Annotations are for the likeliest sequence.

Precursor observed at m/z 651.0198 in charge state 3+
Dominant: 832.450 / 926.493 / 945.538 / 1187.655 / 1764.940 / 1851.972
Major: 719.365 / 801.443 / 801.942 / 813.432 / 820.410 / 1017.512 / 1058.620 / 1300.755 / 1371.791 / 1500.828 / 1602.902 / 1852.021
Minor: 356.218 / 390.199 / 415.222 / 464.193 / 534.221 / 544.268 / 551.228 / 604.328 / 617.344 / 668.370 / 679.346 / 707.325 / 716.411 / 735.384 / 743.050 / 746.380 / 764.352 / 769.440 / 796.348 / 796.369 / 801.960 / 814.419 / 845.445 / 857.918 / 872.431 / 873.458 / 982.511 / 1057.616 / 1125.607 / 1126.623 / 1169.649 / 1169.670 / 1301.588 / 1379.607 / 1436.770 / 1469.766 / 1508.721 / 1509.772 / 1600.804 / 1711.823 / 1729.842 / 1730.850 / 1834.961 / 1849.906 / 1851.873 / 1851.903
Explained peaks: y(3) +ENK 390.199; y(6) +NSK 719.365; y(7) +L 832.450; y(8) +L 945.538; y(9) +I 1058.620; y(10) +E 1187.655; y(11) +I 1300.755; y(12) +A 1371.791; y(13) +E 1500.828; y(14)^2 +T 801.443; y(15) +Y 1764.940; y(16) +S 1851.972; y(16)^2 926.493; y(10)-18 1169.649; y(16)-17 1834.961; b(7)-18 746.380; int. IEI 356.218; int. TEAI 415.222; y(14)^2+i 801.942
Rank 1: VSYTEAIEILLNSKENK
Confidence in the match: 99%
Modified residues: none | Theoretical neutral mass: 1950.0310 Da | Bond coverage: 12 of 16 | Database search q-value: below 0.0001 | Protein: Asparagine--tRNA ligase (asnS, A0A3M7TF71) | Order taken from the database: N12-K14, E15-K17

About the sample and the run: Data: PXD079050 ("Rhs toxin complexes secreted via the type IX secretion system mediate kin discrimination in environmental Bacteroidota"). The sample was obtained from Chryseobacterium nematophagum. Overnight culture supernatants were filtered and proteins precipitated with TCA, then digested with trypsin by FASP. Peptides were run by nanoLC on a C18 Aurora column coupled to a timsTOF HT in DDA-PASEF mode. Experimental condition: material: culture supernatant (secreted proteins); time: overnight culture; extract: TCA precipitation. Protease used: trypsin. Acquisition instrument: timsTOF HT.